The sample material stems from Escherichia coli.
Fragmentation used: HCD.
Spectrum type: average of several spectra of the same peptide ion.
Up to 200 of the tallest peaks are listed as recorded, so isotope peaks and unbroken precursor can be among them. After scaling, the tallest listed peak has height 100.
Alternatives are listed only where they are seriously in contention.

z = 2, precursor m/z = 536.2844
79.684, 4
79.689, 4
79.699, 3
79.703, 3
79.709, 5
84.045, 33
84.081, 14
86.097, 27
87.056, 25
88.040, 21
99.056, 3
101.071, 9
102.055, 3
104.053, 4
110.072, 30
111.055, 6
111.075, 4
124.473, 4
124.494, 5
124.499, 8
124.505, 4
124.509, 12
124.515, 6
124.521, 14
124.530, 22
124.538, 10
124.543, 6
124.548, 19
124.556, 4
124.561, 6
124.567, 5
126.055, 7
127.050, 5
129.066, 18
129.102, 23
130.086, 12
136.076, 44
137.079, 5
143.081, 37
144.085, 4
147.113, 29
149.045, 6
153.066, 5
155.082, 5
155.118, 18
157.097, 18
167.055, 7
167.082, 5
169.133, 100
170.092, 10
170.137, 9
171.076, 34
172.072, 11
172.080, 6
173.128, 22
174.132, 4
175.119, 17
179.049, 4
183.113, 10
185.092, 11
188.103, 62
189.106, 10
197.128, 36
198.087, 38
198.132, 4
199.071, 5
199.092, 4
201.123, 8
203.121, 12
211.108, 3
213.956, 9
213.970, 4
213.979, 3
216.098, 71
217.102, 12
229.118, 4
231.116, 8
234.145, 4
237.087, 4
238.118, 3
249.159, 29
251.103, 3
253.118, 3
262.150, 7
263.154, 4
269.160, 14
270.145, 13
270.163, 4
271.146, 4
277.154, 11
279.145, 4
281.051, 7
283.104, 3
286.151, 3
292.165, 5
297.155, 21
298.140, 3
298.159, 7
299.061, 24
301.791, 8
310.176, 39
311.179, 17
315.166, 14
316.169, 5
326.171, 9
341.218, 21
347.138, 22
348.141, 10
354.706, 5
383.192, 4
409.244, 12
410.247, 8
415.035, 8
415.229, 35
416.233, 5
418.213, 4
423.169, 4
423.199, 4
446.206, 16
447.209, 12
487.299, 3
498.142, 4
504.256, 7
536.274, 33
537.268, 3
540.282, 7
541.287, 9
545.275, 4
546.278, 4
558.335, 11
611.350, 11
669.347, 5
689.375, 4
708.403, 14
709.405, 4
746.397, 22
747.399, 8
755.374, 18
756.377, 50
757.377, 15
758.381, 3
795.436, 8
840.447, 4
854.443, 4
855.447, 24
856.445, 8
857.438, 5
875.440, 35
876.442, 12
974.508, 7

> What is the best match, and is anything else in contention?
PVEGMAAIQR 99%

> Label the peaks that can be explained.
169.133 a2, 197.128 b2, 875.440 y8, 84.045 immonium E-H2O, 86.097 immonium L/I, 746.397 y7, 175.119 y1, 876.442 y8 isotope, 558.335 y5, 101.071 immonium Q, 170.137 a2 isotope, 326.171 b3, 747.399 y7 isotope, 974.508 y9, 383.192 b4, 104.053 immonium M, 198.132 b2 isotope, 689.375 y6, 102.055 immonium E, 487.299 y4, 286.151 y2-NH3